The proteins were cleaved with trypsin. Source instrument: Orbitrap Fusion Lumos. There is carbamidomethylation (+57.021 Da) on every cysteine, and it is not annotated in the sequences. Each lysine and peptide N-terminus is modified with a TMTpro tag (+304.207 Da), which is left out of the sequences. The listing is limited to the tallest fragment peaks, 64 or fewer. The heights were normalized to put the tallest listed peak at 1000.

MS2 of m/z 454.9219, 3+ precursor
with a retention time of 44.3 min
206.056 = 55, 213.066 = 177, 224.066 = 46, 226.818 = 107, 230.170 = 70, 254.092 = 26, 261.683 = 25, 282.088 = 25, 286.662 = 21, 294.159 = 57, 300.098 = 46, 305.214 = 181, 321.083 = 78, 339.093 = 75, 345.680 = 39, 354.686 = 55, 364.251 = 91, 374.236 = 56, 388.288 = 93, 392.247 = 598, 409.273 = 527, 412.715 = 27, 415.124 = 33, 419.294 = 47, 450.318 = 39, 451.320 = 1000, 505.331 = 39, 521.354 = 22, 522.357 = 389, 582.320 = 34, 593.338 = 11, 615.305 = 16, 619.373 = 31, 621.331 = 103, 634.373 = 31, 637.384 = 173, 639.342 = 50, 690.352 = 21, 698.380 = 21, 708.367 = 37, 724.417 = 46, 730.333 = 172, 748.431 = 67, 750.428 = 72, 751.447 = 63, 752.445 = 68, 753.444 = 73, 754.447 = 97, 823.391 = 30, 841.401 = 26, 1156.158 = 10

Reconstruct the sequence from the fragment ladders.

The precursor m/z of 454.9219 at charge 3+ translates to a neutral mass of 1361.744 Da.

y ions, from the C-terminus, starting at water plus a proton (19.018):
y1 451.320: +432.302 = K(+304.21)
y2 522.357: +71.037 = A
y3 637.384: +115.027 = D
y4 724.417: +87.033 = S
Gap between the last y ion and the whole peptide (MH+): 638.33 = an open gap

b series | from N-terminus | start H+ (1.007):
b1 392.247: +391.240 = S with the terminal +304.21
b2 582.320: +190.073 = W(+3.99)
b3 639.342: +57.022 = G
b5 841.401: +202.059 = a gap, perhaps A + M, or D + S
Gap between the last b ion and the whole peptide (MH+, less water): 503.34 = a gap, perhaps A + K(+304.21)

The peptide that matches is SW[Trp->Kynurenin]GSDAK, with a calculated mass of 1361.744 Da.

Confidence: good
Assigned peaks: 261.683 y2(2+); 305.214 cleaved tag; 364.251 a1; 392.247 b1; 451.320 y1; 505.331 y2-NH3; 522.357 y2; 582.320 b2; 619.373 y3-H2O; 621.331 b3-H2O; 637.384 y3; 639.342 b3; 708.367 b4-H2O; 724.417 y4; 823.391 b5-H2O; 841.401 b5